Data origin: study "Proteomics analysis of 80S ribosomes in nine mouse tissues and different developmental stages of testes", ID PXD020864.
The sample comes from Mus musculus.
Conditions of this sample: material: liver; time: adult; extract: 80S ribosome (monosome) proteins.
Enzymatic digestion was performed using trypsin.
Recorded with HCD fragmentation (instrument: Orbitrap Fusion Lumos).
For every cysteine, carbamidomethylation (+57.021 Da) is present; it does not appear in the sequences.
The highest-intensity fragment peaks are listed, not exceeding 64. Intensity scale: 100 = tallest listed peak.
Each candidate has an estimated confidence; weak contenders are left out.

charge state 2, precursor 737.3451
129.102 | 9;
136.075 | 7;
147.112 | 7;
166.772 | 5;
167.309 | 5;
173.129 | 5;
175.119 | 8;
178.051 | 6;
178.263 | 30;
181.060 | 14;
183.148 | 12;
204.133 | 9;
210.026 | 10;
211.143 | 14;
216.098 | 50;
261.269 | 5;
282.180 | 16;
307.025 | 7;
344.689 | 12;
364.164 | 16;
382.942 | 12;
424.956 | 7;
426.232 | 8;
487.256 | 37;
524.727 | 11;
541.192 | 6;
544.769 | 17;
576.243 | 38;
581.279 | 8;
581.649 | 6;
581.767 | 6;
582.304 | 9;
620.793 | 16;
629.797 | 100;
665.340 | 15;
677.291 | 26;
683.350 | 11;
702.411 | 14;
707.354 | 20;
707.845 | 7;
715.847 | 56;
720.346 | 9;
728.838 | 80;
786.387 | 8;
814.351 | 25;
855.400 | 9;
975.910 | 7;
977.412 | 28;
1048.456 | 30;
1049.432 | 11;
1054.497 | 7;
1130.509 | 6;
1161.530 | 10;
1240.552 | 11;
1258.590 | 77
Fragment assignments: 147.112 [y1 +K] | 204.133 [y2 +G] | 364.164 [y3 +C] | 576.243 [y5 +PD] | 677.291 [y6 +T] | 814.351 [y7 +H] | 977.412 [y8 +Y] | 1048.456 [y9 +A] | 524.727 [y9²⁺] | 1161.530 [y10 +L] | 1258.590 [y11 +P] | 629.797 [y11²⁺] | 216.098 [b2 +SQ] | 426.232 [b4 +PL] | 129.102 [y1-H2O] | 620.793 [y11-H2O²⁺] | 728.838 [prec-NH3²⁺] | 183.148 [internal PL-CO] | 211.143 [internal PL] | 282.180 [internal PLA] | 582.304 [internal PLAYH] | 683.350 [internal PLAYHT] | 136.075 [imm(Y)]
Proposed sequence: SQPLAYHTPDCGK (confidence 0.99)
Modifications: only the fixed ones
Elemental formula: C63H96N18O21S
Theoretical neutral mass: 1472.6718 Da
Precursor error: +2.6 ppm
Cleavages seen: 10 of 12
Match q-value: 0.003
Protein: Betaine--homocysteine S-methyltransferase 1 (Bhmt, O35490)
Residues: 246-258
Observed mass: 1472.676 Da
Peptide ends: one end was not made by the enzyme
Stretches of unproven order: S1-Q2, P9-D10